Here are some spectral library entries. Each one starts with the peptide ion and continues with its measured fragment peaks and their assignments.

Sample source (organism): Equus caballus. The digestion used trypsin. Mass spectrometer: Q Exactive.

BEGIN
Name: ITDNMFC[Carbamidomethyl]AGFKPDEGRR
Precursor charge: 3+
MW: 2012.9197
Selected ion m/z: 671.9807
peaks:
1800.805	414
1684.773	489 [y14]
1439.688	453 [y12]
1115.451	727
1044.526	530 [y9-17]
952.396	676
737.309	495
729.365	1167 [y6]
712.339	1363 [y6-17]
711.352	385 [y6-18]
669.333	562
573.266	466
555.252	518 [int(PDEGR)]
517.285	2887 [y4]
500.253	1112
499.275	523 [y4-18]
462.166	386 [int(TDNM)]
457.254	405
444.210	395 [b4]
436.166	451 [int(FC[Carbamidomethyl]AG)]
408.171	471
405.229	526
399.189	371
393.160	385 [int(NMF)]
388.241	1285 [y3]
386.169	423
369.213	983
361.184	514
361.117	584 [int(DNM)]
341.220	390
331.125	1432 [int(TDN)]
313.115	485 [int(TDN-18)]
312.156	493 [b3-18]
308.107	510 [int(FC[Carbamidomethyl])]
294.182	405
289.097	937 [int(C[Carbamidomethyl]AG)]
287.135	602
276.171	362 [int(FK)]
270.145	1951
265.119	348
253.155	460
246.092	498 [int(NM)]
230.077	2406 [int(DN)]
227.175	726
218.097	501 [int(NM-28)]
217.082	728 [int(TD)]
215.139	1637 [b2]
214.119	357
199.181	1546
197.129	570 [b2-18]
189.088	347 [int(TD-28)]
187.144	4314 [a2]
185.056	428
175.119	10000 [y1]
171.077	639
170.093	432
165.103	427
158.093	947 [y1-17]
157.109	634 [y1-18]
156.102	518
152.107	788
142.123	3021
140.071	445
136.076	1622
END
Assignment confidence: almost certain, 99%

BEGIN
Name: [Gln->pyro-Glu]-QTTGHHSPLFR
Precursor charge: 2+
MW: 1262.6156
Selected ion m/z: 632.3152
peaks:
1070.458	2896
1013.435	1033
898.409	1987
756.415	7842 [y6]
738.405	911 [y6-18]
732.305	956 [b7]
712.308	583
645.275	1578 [b6]
627.265	386 [b6-18]
619.357	7061 [y5]
617.278	1973 [a6]
599.269	385
583.263	1094
532.324	4712 [y4]
515.298	666 [y4-17]
508.216	3591 [b5]
490.206	701 [b5-18]
480.220	6401 [a5]
462.209	986
322.187	705 [y2]
318.123	803
314.136	746 [b3]
305.161	1025 [y2-17]
276.155	618
275.124	840 [int(HH)]
258.145	1250
252.110	837
240.134	1310
225.098	979 [int(HS)]
211.144	572 [int(PL)]
207.088	1209 [int(HS-18)]
195.088	647 [int(GH)]
179.093	608
175.119	4539 [y1]
167.093	10000 [int(GH-28)]
159.092	1202
158.093	1191 [y1-17]
150.066	2195
147.113	378
138.055	643
136.076	798
130.087	603
130.065	933
END
Assignment confidence: almost certain, 99%